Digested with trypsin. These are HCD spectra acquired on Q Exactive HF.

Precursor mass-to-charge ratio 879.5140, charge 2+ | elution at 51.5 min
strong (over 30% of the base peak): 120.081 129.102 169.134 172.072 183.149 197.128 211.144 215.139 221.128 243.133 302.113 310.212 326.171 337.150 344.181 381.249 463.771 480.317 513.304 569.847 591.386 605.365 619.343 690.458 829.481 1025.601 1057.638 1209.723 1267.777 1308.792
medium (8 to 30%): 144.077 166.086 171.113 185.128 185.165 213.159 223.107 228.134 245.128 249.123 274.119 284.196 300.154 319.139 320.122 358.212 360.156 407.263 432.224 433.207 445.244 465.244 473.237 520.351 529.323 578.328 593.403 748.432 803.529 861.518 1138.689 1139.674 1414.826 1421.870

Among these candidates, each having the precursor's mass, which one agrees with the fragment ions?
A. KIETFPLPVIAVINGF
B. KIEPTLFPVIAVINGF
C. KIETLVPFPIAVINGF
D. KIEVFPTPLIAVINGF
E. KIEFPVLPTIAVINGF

A, namely KIETFPLPVIAVINGF. A count of matched b and y ions gives 15 for A, 13 for B, 11 for C, 11 for D and 11 for E.

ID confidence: 99%
Peak annotations: Imm-F = 120.08, y1 = 166.09, y2 = 223.11, internal VIA = 284.20, internal LPV = 310.21, y3-H2O = 319.14, y3-NH3 = 320.12, internal IET-H2O = 326.17, y3 = 337.15, internal IET = 344.18, internal FPL = 358.21, internal PVIA = 381.25, internal PLPV = 407.26, y4-H2O = 432.22, y4-NH3 = 433.21, b8^2 = 463.77, internal PVIAV = 480.32, b9^2 = 513.30, internal PLPVI = 520.35, b10^2 = 569.85, internal PLPVIA = 591.39, internal PVIAVI = 593.40, b11^2 = 605.37, b5 = 619.34, b7 = 829.48, b9 = 1025.60, b10 = 1138.69, y11 = 1139.67, b11 = 1209.72, b12 = 1308.79, b13 = 1421.87